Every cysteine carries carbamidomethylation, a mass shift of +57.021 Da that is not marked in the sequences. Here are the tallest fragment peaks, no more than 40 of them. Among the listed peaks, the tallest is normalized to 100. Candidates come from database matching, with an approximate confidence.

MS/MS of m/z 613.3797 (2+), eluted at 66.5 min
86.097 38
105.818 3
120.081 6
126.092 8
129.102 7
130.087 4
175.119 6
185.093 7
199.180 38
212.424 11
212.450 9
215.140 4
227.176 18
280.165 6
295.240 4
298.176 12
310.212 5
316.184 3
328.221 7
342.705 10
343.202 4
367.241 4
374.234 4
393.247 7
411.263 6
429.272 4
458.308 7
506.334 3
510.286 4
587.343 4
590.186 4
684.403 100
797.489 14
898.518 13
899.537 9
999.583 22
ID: LLTTLPEK[Propionyl]VR
Reliability: 0.90
Could also be: n/a
PTMs: propionylation on K8; Monoisotopic mass: 1224.7442 Da; Mass error: +0.5 ppm; Share of listed intensity explained: 75%; Protein match: 3-hydroxyacyl-CoA dehydrogenase type-2 (Hsd17b10, O08756); Position in protein: 205-214; Observed mass: 1224.745 Da; Order not fixed by the main ion series: K8-V9
Marked peaks: 684.403 y(5); 86.097 L/I immonium; 199.180 a(2); 999.583 y(8); 227.176 b(2); 797.489 y(6); 898.518 y(7); 298.176 internal-LTT-H2O; 342.705 y(5)++; 458.308 y(3); 328.221 b(3); 411.263 b(4)-H2O; 175.119 y(1); 310.212 b(3)-H2O; 429.272 b(4); 215.140 internal-LT; 587.343 y(4); 316.184 internal-LTT

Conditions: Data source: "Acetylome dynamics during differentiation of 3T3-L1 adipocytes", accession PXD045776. The sample analysed here came from Mus musculus. Experimental condition: strain: 3T3-L1; material: differentiating adipocyte cells; extract: acetyl-lysine peptide immunoaffinity enrichment. Protein cleavage by trypsin. Source instrument: Q Exactive HF.